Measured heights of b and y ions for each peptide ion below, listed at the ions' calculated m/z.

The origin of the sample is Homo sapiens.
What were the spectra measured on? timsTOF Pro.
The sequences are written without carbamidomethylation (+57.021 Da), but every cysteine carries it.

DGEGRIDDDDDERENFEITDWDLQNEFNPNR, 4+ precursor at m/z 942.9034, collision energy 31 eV
289.162[9999] <y2>
386.215[4497] <y3>
500.258[6357] <y4>
509.739[5966] <y8(2+)>
566.281[7904] <y9(2+)>
623.794[7055] <y10(2+)>
647.326[3798] <y5>
776.369[3100] <y6>
890.411[6664] <y7>
1018.470[7206] <y8>
1168.973[5815] <b20(2+)>
1246.581[3877] <y10>
1262.013[6201] <b21(2+)>
1319.526[4650] <b22(2+)>
1376.068[4960] <b23(2+)>

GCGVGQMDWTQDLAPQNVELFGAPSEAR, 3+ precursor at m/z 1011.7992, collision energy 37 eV
374.149[2080] <b4>
559.283[9999] <y5>
588.306[4040] <y11(2+)>
630.321[3320] <y6>
687.342[5400] <y7>
690.270[3081] <b7>
757.884[4199] <y14(2+)>
793.402[2240] <y15(2+)>
834.410[5239] <y8>
947.495[2800] <y9>
971.487[3159] <y18(2+)>
991.376[880] <b9>
1076.537[2959] <y10>
1115.050[2240] <y20(2+)>
1289.648[2400] <y12>
1335.509[2839] <b12>
1519.630[960] <b14>

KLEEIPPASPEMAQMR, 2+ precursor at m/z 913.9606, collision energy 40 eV
500.271[8534] <b4>
613.356[4665] <b5>
710.408[9999] <b6>
862.391[5200] <y7>
949.423[6132] <y8>
1214.566[4533] <y11>

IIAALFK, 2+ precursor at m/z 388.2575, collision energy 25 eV
294.181[4648] <y2>
369.250[2863] <b4>
407.265[1452] <y3>
478.302[5561] <y4>
482.334[3486] <b5>
549.340[9999] <y5>
662.424[3735] <y6>

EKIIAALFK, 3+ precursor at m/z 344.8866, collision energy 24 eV
294.181[9999] <y2>
371.229[5727] <b3>
407.265[6406] <y3>
478.302[5434] <y4>
484.313[5825] <b4>
549.340[7865] <y5>

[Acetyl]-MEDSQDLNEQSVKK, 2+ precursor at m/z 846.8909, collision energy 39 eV
418.128[5742] <b3>
461.308[9999] <y4>
505.160[4455] <b4>
589.367[2475] <y5>
718.409[4555] <y6>
748.245[6435] <b6>
832.452[6337] <y7>

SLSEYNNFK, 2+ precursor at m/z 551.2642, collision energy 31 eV
288.155[1792] <b3>
294.181[5502] <y2>
408.224[1847] <y3>
522.267[3840] <y4>
685.330[3747] <y5>
814.373[2998] <y6>
901.405[9999] <y7>

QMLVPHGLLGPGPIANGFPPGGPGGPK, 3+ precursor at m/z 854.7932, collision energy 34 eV
373.190[3264] <b3>
382.200[8388] <b7(2+)>
382.208[1942] <y9(2+)>
472.259[1736] <b4>
484.253[3596] <y11(2+)>
569.304[2976] <y7>
576.793[1033] <y13(2+)>
633.336[2810] <y14(2+)>
666.357[2479] <y8>
681.862[3759] <y15(2+)>
705.900[3676] <b14(2+)>
710.373[4834] <y16(2+)>
741.419[3884] <b15(2+)>
758.899[1694] <y17(2+)>
763.392[1033] <b7>
763.410[9999] <y9>
787.410[3017] <y18(2+)>
798.440[2148] <b16(2+)>
826.951[2644] <b17(2+)>
876.476[4255] <b8>
900.485[2438] <b18(2+)>
900.494[3222] <y20(2+)>
910.478[5288] <y10>
967.500[1736] <y11>
989.560[5703] <b9>
1046.060[3430] <y23(2+)>
1046.582[413] <b10>
1081.542[2148] <y12>
1131.596[826] <b24(2+)>
1152.137[2438] <y25(2+)>
1152.580[4133] <y13>
1200.656[1074] <b12>
1265.664[1859] <y14>

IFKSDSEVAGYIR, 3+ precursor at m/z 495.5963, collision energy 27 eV
389.255[4348] <b3>
404.198[4348] <b7(2+)>
451.266[5288] <y3>
508.288[9999] <y4>
579.325[5869] <y5>
591.314[6450] <b5>
612.815[6088] <y11(2+)>
678.346[6811] <b6>
678.393[6738] <y6>
686.349[7245] <y12(2+)>
807.388[4421] <b7>
807.436[4855] <y7>
906.457[5869] <b8>
1034.515[1522] <b10>
1096.527[6664] <y10>

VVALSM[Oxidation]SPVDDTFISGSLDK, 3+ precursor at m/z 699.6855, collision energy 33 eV
262.140[3332] <y2>
270.181[9999] <b3>
360.200[5488] <y7(2+)>
375.224[3845] <y3>
383.265[5590] <b4>
462.256[2768] <y4>
470.297[4511] <b5>
484.258[5385] <y9(2+)>
519.277[6049] <y5>
606.309[4973] <y6>
617.333[3947] <b6>
697.346[3076] <y13(2+)>
704.365[2512] <b7>
719.393[8666] <y7>
801.417[2461] <b8>
814.380[2256] <y15(2+)>
866.462[6664] <y8>
900.486[5488] <b9>
967.509[3537] <y9>
1082.536[2717] <y10>
1130.540[3281] <b11>
1197.563[1128] <y11>
1296.632[3589] <y12>
1378.656[1589] <b13>

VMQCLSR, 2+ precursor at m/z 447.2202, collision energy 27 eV
231.116[1899] <b2>
262.151[3435] <y2>
375.235[3630] <y3>
535.266[8437] <y4>
663.324[9999] <y5>
794.365[3659] <y6>

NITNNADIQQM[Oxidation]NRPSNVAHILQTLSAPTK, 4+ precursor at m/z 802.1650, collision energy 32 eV
228.134[9136] <b2>
329.182[9999] <b3>
345.213[7692] <y3>
416.250[6444] <y4>
503.282[7598] <y5>
557.268[8367] <b5>
604.854[961] <y11(2+)>
616.366[8653] <y6>
628.305[5000] <b6>
640.372[5675] <y12(2+)>
717.414[5384] <y7>
743.332[2211] <b7>
746.928[6829] <y14(2+)>
838.970[6153] <y16(2+)>
845.473[6829] <y8>
958.557[5096] <y9>
1047.560[7692] <y19(2+)>
1071.641[5000] <y10>
1111.589[9136] <y20(2+)>

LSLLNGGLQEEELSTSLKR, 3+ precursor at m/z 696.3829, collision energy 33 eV
252.169[3471] <y4(2+)>
303.214[2644] <y2>
314.207[4379] <b3>
402.751[5165] <y7(2+)>
416.298[2190] <y3>
427.292[3181] <b4>
467.272[3305] <y8(2+)>
503.330[2602] <y4>
531.793[3056] <y9(2+)>
541.334[3596] <b5>
596.314[2438] <y10(2+)>
598.356[1777] <b6>
604.378[3925] <y5>
655.377[1446] <b7>
660.344[3388] <y11(2+)>
691.410[5659] <y6>
716.886[2893] <y12(2+)>
745.396[3554] <y13(2+)>
768.461[868] <b8>
773.907[8676] <y14(2+)>
804.494[9999] <y7>
830.929[9794] <y15(2+)>
887.471[8471] <y16(2+)>
933.536[2934] <y8>
944.013[4628] <y17(2+)>
987.529[2934] <y18(2+)>
1062.579[4545] <y9>
1191.622[1074] <y10>
1283.648[1859] <b12>
1319.680[1528] <y11>

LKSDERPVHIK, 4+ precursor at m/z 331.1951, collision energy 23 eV
260.197[9999] <y2>
397.256[2544] <y3>
439.764[3786] <y7(2+)>
444.245[5205] <b4>
593.377[4675] <y5>